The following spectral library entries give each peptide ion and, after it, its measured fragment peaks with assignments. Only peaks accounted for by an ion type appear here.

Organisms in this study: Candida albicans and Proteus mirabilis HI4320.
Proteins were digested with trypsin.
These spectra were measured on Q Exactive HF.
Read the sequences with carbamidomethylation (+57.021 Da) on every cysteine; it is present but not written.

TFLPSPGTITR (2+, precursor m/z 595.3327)
120.081	13	imm F
155.081	1	int. PG
157.097	10	int. PS-CO
167.081	1	int. PS-H2O
175.119	7	y1
183.149	2	int. LP-CO
185.092	9	int. PS
197.127	1	int. TI-H2O
211.144	2	int. LP
215.138	1	int. TI
221.128	100	a2
238.118	2	int. PGT-H2O
249.123	45	b2
256.128	3	int. PGT
259.140	1	y2-NH3
276.167	2	y2
313.685	1	y6-H2O++
322.690	4	y6++
362.206	1	b3
369.212	2	int. PGTI
373.206	4	int. GTIT
389.252	1	y3
490.297	2	y4
547.317	7	y5
553.297	1	int. PSPGTI
627.345	5	y6-NH3
644.371	29	y6
714.379	1	y7-NH3
731.403	13	y7
810.439	5	y8-H2O
828.455	70	y8
941.540	8	y9
Conf.: 99%

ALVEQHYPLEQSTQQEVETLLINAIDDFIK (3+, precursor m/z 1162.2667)
120.081	19	imm F
130.086	14	y1-NH3
136.076	9	imm Y
147.113	22	y1
157.134	25	a2
185.128	34	b2
201.123	11	int. VE-CO
212.103	12	int. TQ-H2O
227.175	12	int. LL
228.135	23	int. IN
229.118	18	int. VE
230.114	26	int. TQ
240.097	33	int. EQ-H2O
257.124	19	int. QQ
258.108	40	int. EQ
260.197	19	y2
284.197	15	b3
299.171	26	int. INA
357.176	20	int. VEQ
358.173	19	int. TQQ
378.129	13	int. DDF
386.168	13	int. QQE
407.266	27	y3
412.256	19	int. LINA
445.203	14	int. QSTQ
491.213	12	int. IDDF
522.293	42	y4
558.227	12	int. EQHY
637.319	44	y5
650.359	16	a6
678.357	35	b6
750.404	25	y6
813.424	14	a7
821.440	22	y7
841.420	100	b7
918.456	10	y8-NH3
935.483	70	y8
1048.565	63	y9
1051.558	24	b9
1180.594	29	b10
1308.658	21	b11
1375.795	21	y12
1504.827	19	y13
1624.791	9	b14
Conf.: 99%

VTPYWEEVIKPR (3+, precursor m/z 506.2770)
136.075	71	imm Y
159.091	52	imm W
173.128	63	a2
175.119	51	y1
183.113	22	b2-H2O
201.123	50	b2
229.118	15	int. EV
233.128	100	int. PY-CO
261.123	44	int. PY
272.171	48	y2
316.127	24	int. WE
322.153	24	int. YW-CO
350.150	25	int. YW
400.265	45	y3
513.351	49	y4
612.421	42	y5
741.458	45	y6
870.502	56	y7
1056.580	32	y8
Conf.: 99%

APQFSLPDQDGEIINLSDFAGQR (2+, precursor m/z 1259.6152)
120.081	6	imm F
141.102	14	a2
169.097	11	b2
175.119	20	y1
198.124	10	int. PQ-CO
213.086	6	int. PD
226.119	100	int. PQ
276.135	8	int. QF
279.145	12	b3-H2O
297.156	23	b3
341.145	10	int. PDQ
360.199	14	y3
373.188	40	int. PQF
416.231	15	a4
431.236	14	y4
444.224	22	b4
456.171	16	int. PDQD
460.220	13	int. PQFS
503.261	5	a5
513.245	20	b5-H2O
531.257	16	b5
573.305	7	int. PQFSL
578.304	83	y5
616.345	21	a6
626.330	15	b6-H2O
642.236	12	int. PDQDGE
644.342	9	b6
693.327	9	y6
780.362	21	y7
893.446	13	y8
990.461	5	y9-NH3
1007.493	30	y9
1120.572	19	y10
1233.659	14	y11
1419.721	37	y13
1534.737	8	y14
1645.778	7	y15-NH3
1662.813	12	y15
1874.904	53	y17
1987.977	5	y18
Conf.: 99%

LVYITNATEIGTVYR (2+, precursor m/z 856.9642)
136.076	100	imm Y
175.119	36	y1
185.165	56	a2
213.159	58	b2
249.159	33	int. YI-CO
277.156	9	int. YI
376.223	26	b3
595.317	13	y5
708.406	21	y6
938.498	29	y8
1009.523	15	y9
1123.572	25	y10
1224.623	44	y11
1500.759	16	y13
Conf.: 99%